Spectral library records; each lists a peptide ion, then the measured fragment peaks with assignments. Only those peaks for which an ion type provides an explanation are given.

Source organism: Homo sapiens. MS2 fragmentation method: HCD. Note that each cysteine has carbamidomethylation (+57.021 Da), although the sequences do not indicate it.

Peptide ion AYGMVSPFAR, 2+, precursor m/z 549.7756
120.081 3.8 [imm(F)] / 136.076 82.4 [imm(Y)] / 175.120 16.7 [y1] / 189.070 6.2 [internal-GM] / 207.113 100.0 [a2] / 235.109 27.5 [b2] / 245.130 5.4 [internal-PF] / 292.130 66.7 [b3] /
393.226 3.5 [y3] / 473.253 6.0 [y4-17] / 490.278 29.6 [y4] / 577.311 76.8 [y5] / 676.380 76.8 [y6] / 807.421 6.8 [y7] / 864.439 91.4 [y8]
Confidence in the match: secure

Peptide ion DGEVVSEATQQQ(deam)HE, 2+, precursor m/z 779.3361
173.055 19.8 [b2] / 258.108 15.1 [internal-QQ(deam)] / 274.103 19.7 [a3] / 285.119 21.1 [y2] / 286.139 6.8 [internal-GEV] / 302.097 100.0 [b3] / 373.171 7.0 [a4] / 401.165 26.4 [b4] /
414.159 7.0 [y3] / 525.192 8.2 [y4-17] / 771.326 14.1 [y6] / 842.362 7.9 [y7] / 1058.436 43.9 [y9] / 1157.509 16.7 [y10]
Confidence in the match: probable